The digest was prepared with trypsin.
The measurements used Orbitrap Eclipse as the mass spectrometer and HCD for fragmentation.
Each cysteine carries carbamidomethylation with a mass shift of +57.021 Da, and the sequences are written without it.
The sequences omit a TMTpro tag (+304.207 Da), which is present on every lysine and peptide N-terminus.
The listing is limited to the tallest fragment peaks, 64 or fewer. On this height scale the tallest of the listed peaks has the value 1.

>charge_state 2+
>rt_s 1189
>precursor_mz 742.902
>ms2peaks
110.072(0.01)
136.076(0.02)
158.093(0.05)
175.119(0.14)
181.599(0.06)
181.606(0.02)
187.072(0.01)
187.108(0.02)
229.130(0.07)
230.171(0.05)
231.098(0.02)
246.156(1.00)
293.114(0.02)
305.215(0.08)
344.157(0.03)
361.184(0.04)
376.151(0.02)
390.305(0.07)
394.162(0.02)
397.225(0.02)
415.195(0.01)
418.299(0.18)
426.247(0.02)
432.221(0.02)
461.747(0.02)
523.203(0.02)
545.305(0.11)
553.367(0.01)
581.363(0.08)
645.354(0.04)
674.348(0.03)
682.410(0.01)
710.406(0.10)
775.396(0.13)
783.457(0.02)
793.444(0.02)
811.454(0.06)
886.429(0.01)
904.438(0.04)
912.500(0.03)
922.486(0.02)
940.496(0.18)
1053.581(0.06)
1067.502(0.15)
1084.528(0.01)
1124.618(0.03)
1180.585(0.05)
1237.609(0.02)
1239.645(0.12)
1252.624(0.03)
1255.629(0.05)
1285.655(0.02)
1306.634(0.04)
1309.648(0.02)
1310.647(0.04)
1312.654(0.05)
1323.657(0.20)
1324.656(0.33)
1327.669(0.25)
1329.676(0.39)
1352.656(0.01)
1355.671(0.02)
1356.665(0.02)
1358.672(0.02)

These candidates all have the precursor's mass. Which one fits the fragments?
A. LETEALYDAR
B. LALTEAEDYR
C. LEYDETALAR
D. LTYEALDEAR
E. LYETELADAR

Candidate E.

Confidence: firm
Matched peaks:
  175.119 y_1
  246.156 y_2
  361.184 y_3
  432.221 y_4
  545.305 y_5
  674.348 y_6
  775.396 y_7
  904.438 y_8
  1067.502 y_9
  418.299 b_1
  581.363 b_2
  710.406 b_3
  811.454 b_4
  940.496 b_5
  1053.581 b_6
  1124.618 b_7
  1239.645 b_8
  158.093 y_1-NH3
  229.130 y_2-NH3
  344.157 y_3-NH3
  415.195 y_4-NH3
  886.429 y_8-H2O
  793.444 b_4-H2O
  922.486 b_5-H2O
  390.305 a_1
  553.367 a_2
  682.410 a_3
  783.457 a_4
  912.500 a_5
  187.072 int(AD)
  231.098 int(ET)
  293.114 int(YE)
  376.151 int(YET-H2O)
  394.162 int(YET)
  523.203 int(YETE)
  136.076 Y immonium
  305.215 intact tag